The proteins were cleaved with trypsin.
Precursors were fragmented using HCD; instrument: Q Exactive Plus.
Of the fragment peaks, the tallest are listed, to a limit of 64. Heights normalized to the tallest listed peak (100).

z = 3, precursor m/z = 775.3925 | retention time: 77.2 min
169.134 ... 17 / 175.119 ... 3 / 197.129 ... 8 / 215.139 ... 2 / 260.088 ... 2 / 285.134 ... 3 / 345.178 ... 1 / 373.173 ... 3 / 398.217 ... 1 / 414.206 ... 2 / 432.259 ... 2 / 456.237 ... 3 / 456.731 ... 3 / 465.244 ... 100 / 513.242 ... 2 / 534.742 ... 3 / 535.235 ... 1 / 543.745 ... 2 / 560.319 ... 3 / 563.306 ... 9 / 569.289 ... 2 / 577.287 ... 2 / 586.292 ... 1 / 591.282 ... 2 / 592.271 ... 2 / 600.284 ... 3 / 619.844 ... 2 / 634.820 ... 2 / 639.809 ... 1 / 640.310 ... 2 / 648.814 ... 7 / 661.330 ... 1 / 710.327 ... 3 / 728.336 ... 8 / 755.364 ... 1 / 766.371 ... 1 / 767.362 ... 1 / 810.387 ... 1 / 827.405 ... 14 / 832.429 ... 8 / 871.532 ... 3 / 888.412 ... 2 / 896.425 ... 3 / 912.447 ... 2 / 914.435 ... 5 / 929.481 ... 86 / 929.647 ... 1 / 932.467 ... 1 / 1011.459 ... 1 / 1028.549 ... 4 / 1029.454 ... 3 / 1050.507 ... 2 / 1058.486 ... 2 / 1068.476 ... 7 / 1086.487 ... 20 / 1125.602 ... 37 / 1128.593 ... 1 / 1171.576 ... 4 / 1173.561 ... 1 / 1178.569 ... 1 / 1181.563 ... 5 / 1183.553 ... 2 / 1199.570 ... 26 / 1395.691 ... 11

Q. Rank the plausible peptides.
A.
* FHLDSQVSN(+0.98)GLPVPGSQQSAVR 99%

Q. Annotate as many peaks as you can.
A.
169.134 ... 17 [internal PV-CO] / 175.119 ... 3 [y1] / 197.129 ... 8 [internal PV] / 215.139 ... 2 [n/a] / 260.088 ... 2 [internal SN(+0.98)G] / 285.134 ... 3 [b2] / 345.178 ... 1 [n/a] / 373.173 ... 3 [internal SN(+0.98)GL] / 398.217 ... 1 [b3] / 414.206 ... 2 [b7++] / 432.259 ... 2 [y4] / 456.237 ... 3 [y9-H2O++] / 456.731 ... 3 [y9-NH3++] / 465.244 ... 100 [y9++] / 513.242 ... 2 [b4] / 534.742 ... 3 [b10-H2O++] / 535.235 ... 1 [b10-NH3++] / 543.745 ... 2 [b10++] / 560.319 ... 3 [y5] / 563.306 ... 9 [y11++] / 569.289 ... 2 [n/a] / 577.287 ... 2 [n/a] / 586.292 ... 1 [n/a] / 591.282 ... 2 [b11-H2O++] / 592.271 ... 2 [n/a] / 600.284 ... 3 [b5] / 619.844 ... 2 [y12++] / 634.820 ... 2 [n/a] / 639.809 ... 1 [b12-H2O++] / 640.310 ... 2 [b12-NH3++] / 648.814 ... 7 [b12++] / 661.330 ... 1 [n/a] / 710.327 ... 3 [b6-H2O] / 728.336 ... 8 [b6] / 755.364 ... 1 [n/a] / 766.371 ... 1 [b15-H2O++] / 767.362 ... 1 [n/a] / 810.387 ... 1 [b7-NH3] / 827.405 ... 14 [b7] / 832.429 ... 8 [y8] / 871.532 ... 3 [n/a] / 888.412 ... 2 [n/a] / 896.425 ... 3 [b8-H2O] / 912.447 ... 2 [y9-NH3] / 914.435 ... 5 [b8] / 929.481 ... 86 [y9] / 929.647 ... 1 [n/a] / 932.467 ... 1 [n/a] / 1011.459 ... 1 [b9-H2O] / 1028.549 ... 4 [y10] / 1029.454 ... 3 [b9] / 1050.507 ... 2 [n/a] / 1058.486 ... 2 [a10] / 1068.476 ... 7 [b10-H2O] / 1086.487 ... 20 [b10] / 1125.602 ... 37 [y11] / 1128.593 ... 1 [n/a] / 1171.576 ... 4 [a11] / 1173.561 ... 1 [n/a] / 1178.569 ... 1 [n/a] / 1181.563 ... 5 [b11-H2O] / 1183.553 ... 2 [n/a] / 1199.570 ... 26 [b11] / 1395.691 ... 11 [b13]

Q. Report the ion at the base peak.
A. What appears at m/z 465.244 is y9++, namely the last 9 residues (PGSQQSAVR), charge 2+.

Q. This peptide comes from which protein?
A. Vit-6 (WBGene00278499, A0A2A6BXK3, Pristionchus pacificus), residues 54 to 75; the same sequence is also encoded elsewhere (other genes: 1).

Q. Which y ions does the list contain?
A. y1, y4, y5, y8, y9, y10, y11 and y12.